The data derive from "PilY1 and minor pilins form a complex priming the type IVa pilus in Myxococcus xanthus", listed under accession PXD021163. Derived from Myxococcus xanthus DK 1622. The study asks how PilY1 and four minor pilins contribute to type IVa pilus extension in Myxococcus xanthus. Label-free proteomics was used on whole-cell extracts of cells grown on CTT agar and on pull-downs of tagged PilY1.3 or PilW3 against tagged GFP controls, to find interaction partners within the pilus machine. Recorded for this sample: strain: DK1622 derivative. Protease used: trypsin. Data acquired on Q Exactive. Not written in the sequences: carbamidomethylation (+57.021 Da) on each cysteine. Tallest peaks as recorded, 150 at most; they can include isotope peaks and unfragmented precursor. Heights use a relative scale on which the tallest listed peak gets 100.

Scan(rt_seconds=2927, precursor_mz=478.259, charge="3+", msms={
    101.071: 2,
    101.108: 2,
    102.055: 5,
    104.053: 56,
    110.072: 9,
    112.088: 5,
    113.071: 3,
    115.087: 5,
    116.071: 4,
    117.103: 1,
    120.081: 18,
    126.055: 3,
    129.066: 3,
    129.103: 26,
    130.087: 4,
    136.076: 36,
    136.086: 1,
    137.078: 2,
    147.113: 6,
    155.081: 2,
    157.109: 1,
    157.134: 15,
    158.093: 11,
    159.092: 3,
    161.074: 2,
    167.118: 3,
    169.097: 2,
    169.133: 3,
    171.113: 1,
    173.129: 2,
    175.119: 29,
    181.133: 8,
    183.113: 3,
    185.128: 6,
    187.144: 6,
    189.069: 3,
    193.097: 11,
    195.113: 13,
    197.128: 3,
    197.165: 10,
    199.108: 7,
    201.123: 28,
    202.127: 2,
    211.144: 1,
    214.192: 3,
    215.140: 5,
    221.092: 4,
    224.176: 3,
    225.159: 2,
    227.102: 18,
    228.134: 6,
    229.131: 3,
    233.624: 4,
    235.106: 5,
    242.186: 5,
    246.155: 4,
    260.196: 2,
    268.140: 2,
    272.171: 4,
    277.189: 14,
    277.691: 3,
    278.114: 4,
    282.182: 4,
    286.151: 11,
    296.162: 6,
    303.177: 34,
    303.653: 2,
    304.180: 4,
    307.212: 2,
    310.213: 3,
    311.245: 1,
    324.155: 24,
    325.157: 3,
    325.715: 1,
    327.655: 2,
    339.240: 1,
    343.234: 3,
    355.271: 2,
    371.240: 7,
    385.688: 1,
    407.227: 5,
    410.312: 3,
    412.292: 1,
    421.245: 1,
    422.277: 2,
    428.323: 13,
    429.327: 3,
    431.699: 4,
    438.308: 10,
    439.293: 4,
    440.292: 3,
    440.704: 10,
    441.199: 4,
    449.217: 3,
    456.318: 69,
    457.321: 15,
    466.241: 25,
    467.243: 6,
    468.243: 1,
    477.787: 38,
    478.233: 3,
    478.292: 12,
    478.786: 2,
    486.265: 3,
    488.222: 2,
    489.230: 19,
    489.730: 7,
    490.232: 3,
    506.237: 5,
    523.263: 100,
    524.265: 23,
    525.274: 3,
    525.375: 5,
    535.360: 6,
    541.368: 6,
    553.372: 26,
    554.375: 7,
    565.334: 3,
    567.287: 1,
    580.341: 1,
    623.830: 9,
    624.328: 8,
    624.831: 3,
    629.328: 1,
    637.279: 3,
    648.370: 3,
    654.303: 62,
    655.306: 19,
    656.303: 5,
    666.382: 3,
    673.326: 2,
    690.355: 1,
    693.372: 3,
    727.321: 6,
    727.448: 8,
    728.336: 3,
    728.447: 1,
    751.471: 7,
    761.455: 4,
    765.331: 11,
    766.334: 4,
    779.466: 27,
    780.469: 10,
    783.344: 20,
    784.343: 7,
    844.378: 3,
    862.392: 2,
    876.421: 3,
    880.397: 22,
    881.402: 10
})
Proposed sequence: KLTIPPEMGYGAR, 0.99
Modifications: none
Chemical formula: C64H105N17O18S
Explained intensity: 71%
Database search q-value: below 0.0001
Neutral mass: 1431.755 Da
Order not fixed by the main ion series: K1-L2
Peak labels:
101.071,int. GA-CO
101.108,a1
102.055,Imm-E
104.053,Imm-M
112.088,Imm-R-NH3
129.066,int. GA
136.076,Imm-Y
137.078,Imm-Y isotope
157.109,y1-H2O
158.093,y1-NH3
161.074,int. MG-CO
167.118,int. PP-CO
175.119,y1
187.144,int. LT-CO
189.069,int. MG
193.097,int. GY-CO
195.113,int. PP
197.128,int. LT-H2O
199.108,int. PE-CO
211.144,int. IP
214.192,a2
215.140,int. LT
221.092,int. GY
224.176,b2-H2O
225.159,b2-NH3
227.102,int. PE
229.131,y2-NH3
233.624,y4++
242.186,b2
246.155,y2
277.189,b5++
277.691,b5++ isotope
278.114,int. GYG
286.151,y3-NH3
303.177,y3
304.180,y3 isotope
324.155,int. PPE
325.157,int. PPE isotope
325.715,b6++
327.655,y6++
343.234,b3
428.323,a4
429.327,a4 isotope
431.699,y8-H2O++
438.308,b4-H2O
439.293,b4-NH3
440.704,y8++
449.217,y4-NH3
456.318,b4
457.321,b4 isotope
466.241,y4
467.243,y4 isotope
468.243,y4 2nd isotope
489.230,y9++
489.730,y9++ isotope
490.232,y9++ 2nd isotope
506.237,y5-NH3
523.263,y5
524.265,y5 isotope
525.375,a5
535.360,b5-H2O
553.372,b5
554.375,b5 isotope
637.279,y6-NH3
654.303,y6
655.306,y6 isotope
751.471,a7
761.455,b7-H2O
765.331,y7-H2O
766.334,y7-H2O isotope
779.466,b7
780.469,b7 isotope
783.344,y7
784.343,y7 isotope
862.392,y8-H2O
880.397,y8
881.402,y8 isotope